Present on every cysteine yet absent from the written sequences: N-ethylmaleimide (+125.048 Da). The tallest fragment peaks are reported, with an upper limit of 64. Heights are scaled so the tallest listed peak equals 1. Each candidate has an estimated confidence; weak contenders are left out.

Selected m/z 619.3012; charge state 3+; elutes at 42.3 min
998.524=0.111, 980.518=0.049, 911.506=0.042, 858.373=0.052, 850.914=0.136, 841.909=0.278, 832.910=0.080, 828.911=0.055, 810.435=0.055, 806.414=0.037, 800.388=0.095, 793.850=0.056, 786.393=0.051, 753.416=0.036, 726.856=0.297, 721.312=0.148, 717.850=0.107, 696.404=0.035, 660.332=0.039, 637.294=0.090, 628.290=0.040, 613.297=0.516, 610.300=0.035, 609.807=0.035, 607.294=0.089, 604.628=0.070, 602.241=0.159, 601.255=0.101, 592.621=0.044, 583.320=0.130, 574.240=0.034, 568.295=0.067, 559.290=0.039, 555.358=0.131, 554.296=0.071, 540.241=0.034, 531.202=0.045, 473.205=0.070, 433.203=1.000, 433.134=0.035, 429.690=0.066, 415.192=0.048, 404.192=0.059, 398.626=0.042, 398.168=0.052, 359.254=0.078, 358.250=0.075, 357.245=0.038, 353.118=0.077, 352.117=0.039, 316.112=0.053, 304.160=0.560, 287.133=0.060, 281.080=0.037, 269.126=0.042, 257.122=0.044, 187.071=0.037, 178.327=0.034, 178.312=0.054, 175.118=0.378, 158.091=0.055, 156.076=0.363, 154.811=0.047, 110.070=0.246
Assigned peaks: y1 +H at 156.08, y2 +T at 257.12, y3 +F at 404.19, y6 +TTD at 721.31, y7 +H at 858.37, y7++ at 429.69, y8++ +S at 473.21, y12++ at 637.29, y15++ +TPD at 793.85, b5 at 583.32, b6 +L at 696.40, b7 +G at 753.42, b8 +G at 810.44, b10 +TS at 998.52, b11++ +H at 568.30, b14++ +TTD at 726.86, b15++ +F at 800.39, b16++ +T at 850.91, y12-H2O++ at 628.29, b10-H2O at 980.52, b11-H2O++ at 559.29, b12-H2O++ at 609.81, b12-NH3++ at 610.30, b13-H2O++ at 660.33, b14-H2O++ at 717.85, b16-H2O++ at 841.91, parent-H2O+++ at 613.30, immonium H at 110.07
Proposed peptide: IRTPDLGGTSHTTDFTH, probability 0.99
Modifications: none | Elemental formula: C79H122N24O28 | Calculated monoisotopic mass: 1854.8860 Da | Precursor error: -2.3 ppm | Intensity explained: 46% | Bond coverage: 11 of 16 | Termini: one end was not made by the enzyme

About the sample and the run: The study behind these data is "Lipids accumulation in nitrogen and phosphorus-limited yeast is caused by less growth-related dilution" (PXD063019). Species listed for the study: Yarrowia lipolytica and Rhodotorula toruloides. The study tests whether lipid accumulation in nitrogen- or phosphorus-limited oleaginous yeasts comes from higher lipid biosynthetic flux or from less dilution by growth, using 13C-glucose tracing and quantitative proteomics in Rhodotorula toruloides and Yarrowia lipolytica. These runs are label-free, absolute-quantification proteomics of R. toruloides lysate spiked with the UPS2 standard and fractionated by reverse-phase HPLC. The sample: strain: IFO0880; material: cells; method: label-free data-dependent acquisition, Orbitrap Fusion Lumos. Enzyme: trypsin. MS2 fragmentation method: HCD.